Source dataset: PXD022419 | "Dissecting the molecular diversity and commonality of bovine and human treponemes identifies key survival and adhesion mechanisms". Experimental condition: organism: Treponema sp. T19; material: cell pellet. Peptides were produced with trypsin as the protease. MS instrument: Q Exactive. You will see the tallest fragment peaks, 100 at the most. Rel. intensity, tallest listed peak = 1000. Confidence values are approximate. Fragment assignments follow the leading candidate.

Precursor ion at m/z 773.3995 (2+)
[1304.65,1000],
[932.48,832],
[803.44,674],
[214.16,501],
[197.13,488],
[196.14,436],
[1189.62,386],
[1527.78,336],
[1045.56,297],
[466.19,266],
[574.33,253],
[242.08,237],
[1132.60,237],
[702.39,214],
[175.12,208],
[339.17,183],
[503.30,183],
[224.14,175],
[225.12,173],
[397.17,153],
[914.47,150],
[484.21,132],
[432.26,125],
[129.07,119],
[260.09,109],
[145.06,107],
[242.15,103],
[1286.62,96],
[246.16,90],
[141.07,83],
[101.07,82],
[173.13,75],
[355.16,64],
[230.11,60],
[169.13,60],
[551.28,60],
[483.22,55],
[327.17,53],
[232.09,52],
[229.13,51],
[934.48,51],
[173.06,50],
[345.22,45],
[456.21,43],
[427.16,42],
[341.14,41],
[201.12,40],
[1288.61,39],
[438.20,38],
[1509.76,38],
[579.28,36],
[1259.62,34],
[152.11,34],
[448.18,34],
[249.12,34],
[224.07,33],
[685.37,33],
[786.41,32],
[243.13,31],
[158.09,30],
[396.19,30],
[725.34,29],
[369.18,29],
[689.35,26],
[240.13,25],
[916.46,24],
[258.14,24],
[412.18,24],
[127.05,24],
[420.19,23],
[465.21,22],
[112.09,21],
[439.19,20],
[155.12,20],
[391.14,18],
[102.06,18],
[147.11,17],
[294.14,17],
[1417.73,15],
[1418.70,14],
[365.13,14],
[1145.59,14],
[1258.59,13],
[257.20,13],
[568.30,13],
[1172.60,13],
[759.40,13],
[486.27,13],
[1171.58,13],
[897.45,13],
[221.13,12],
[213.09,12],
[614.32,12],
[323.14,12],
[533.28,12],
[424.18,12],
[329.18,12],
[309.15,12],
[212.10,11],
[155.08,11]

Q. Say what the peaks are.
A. [(175.12, "y1 +R"), (246.16, "y2 +A"), (345.22, "y3 +V"), (432.26, "y4 +S"), (503.30, "y5 +A"), (574.33, "y6 +A"), (702.39, "y7 +Q"), (803.44, "y8 +T"), (932.48, "y9 +E"), (1045.56, "y10 +I"), (1132.60, "y11 +S"), (1189.62, "y12 +G"), (1304.65, "y13 +N(deam)"), (1417.73, "y14 +L"), (242.15, "b2 +QL"), (614.32, "b6"), (158.09, "y1-17"), (229.13, "y2-17"), (486.27, "y5-17"), (685.37, "y7-17"), (786.41, "y8-17"), (914.47, "y9-18"), (1172.60, "y12-17"), (224.14, "b2-18"), (225.12, "b2-17"), (339.17, "b3-18"), (396.19, "b4-18"), (397.17, "b4-17"), (483.22, "b5-18"), (484.21, "b5-17"), (725.34, "b7-18"), (101.07, "a1"), (214.16, "a2"), (329.18, "a3"), (127.05, "internal GS-18"), (145.06, "internal GS"), (173.06, "internal N(deam)G"), (173.13, "internal SI-28"), (201.12, "internal SI"), (212.10, "internal TQ-18"), (230.11, "internal TQ"), (240.13, "internal GSI-18"), (242.08, "internal N(deam)GS-18"), (243.13, "internal IE"), (258.14, "internal GSI"), (260.09, "internal N(deam)GS"), (102.06, "immonium E"), (112.09, "immonium R-17")]

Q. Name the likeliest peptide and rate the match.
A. QLN(deam)GSIETQAASVAR (prob. 0.99)

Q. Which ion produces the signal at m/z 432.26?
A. m/z 432.26: y4, the last 4 residues (SVAR), charge 1+.